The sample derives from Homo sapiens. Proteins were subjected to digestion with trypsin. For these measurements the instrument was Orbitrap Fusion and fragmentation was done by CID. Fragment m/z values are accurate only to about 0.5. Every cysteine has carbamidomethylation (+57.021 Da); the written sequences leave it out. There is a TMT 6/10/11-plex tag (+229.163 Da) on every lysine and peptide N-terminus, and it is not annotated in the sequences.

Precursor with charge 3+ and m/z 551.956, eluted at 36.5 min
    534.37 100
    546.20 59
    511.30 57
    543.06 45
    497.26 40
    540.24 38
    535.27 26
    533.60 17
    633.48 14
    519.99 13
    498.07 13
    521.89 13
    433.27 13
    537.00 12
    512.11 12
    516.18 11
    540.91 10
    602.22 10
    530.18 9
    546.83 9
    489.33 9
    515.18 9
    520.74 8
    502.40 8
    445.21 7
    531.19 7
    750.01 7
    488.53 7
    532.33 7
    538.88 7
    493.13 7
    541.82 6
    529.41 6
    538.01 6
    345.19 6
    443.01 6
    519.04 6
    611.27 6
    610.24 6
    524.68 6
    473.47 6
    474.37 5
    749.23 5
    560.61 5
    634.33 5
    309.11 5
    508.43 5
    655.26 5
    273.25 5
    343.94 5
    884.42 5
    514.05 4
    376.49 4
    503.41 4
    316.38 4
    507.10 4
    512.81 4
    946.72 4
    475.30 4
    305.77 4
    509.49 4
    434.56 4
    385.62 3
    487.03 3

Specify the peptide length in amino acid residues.
Residues: 11.

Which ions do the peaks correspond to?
[(345.19, "b1"), (433.27, "y2"), (511.30, "a3 or b7++"), (534.37, "y3"), (535.27, "y3 iso1"), (546.20, "precursor-H2O+++"), (602.22, "b9-H2O++"), (610.24, "b4"), (611.27, "b9++"), (633.48, "y4"), (634.33, "y4 iso1")]

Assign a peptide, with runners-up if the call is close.
DGHACNHVTGK, probability 99%